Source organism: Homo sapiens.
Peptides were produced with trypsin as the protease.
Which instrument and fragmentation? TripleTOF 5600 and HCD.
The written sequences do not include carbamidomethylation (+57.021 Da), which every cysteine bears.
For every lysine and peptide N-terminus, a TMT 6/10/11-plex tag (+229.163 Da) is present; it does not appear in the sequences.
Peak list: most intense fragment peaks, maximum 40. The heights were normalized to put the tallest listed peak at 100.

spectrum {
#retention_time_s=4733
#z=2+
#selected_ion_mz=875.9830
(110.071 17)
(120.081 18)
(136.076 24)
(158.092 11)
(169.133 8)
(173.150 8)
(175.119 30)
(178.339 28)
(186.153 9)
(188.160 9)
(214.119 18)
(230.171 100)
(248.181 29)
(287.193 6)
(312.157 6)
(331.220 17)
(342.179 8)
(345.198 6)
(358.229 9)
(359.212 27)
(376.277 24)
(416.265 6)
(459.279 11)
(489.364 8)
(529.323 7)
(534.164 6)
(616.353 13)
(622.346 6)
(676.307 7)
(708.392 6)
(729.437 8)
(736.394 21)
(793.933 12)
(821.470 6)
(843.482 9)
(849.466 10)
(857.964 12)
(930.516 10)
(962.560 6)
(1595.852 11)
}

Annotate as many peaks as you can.
175.119: y_1
416.265: y_3
359.212: b_1
529.323: b_3
616.353: b_4
729.437: b_5
843.482: b_6
930.516: b_7
158.092: y_1-17
331.220: a_1
136.076: immonium Y
230.171: tag ion

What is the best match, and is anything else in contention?
ELGSLNSYLEQLR - 99%

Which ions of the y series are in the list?
y1 and y3.

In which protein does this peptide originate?
Tripartite motif-containing protein 72 (TRIM72, Q6ZMU5), residues 208 to 220.

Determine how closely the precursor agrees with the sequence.
The theoretical value, m/z 875.9805, yields a relative error of +2.9 ppm.

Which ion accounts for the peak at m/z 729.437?
The signal at m/z 729.437 corresponds to b_5, namely the first 5 residues (ELGSL), charge 1+.